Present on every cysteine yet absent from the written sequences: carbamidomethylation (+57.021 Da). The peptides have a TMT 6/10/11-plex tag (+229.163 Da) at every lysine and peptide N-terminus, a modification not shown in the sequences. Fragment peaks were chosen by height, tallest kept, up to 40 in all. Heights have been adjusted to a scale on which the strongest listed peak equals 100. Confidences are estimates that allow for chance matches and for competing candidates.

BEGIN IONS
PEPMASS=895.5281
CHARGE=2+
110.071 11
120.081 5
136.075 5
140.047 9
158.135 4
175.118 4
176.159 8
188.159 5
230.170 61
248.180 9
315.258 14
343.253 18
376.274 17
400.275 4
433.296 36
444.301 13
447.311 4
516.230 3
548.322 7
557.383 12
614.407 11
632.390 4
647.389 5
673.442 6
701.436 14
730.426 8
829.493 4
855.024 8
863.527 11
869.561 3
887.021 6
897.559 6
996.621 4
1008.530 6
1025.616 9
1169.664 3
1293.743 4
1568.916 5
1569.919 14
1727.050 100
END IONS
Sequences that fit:
1. LTLGSPVVM[Oxidation]VDGK - 99%
Molecular formula: C74[13C]8H142N16[15N]2O23S
Bonds covered: 11 of 12
Protein: beta-N-acetylhexosaminidase (NEMVEDRAFT_v1g200451, A7RQ54)
Protein positions: 14-26
Organism: Nematostella vectensis
Neutral mass: 1789.042 Da
Residues the ladder does not order: P6-V7
Annotated peaks: 376.274: y1; 433.296: y2; 548.322: y3; 647.389: y4; 343.253: b1; 444.301: b2; 557.383: b3; 614.407: b4; 701.436: b5; 897.559: b7; 996.621: b8; 730.426: y5-CH4SO; 829.493: y6-CH4SO; 1025.616: y8-CH4SO; 1169.664: y10-CH4SO; 315.258: a1; 673.442: a5; 869.561: a7; 863.527: parent-CH4SO 2+; 230.170: whole tag

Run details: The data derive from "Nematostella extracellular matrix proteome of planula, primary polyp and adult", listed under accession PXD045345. The specimen is from Nematostella vectensis. Sample conditions: material: decellularized mesoglea (extracellular matrix). For digestion, trypsin was used. Data acquired on Q Exactive.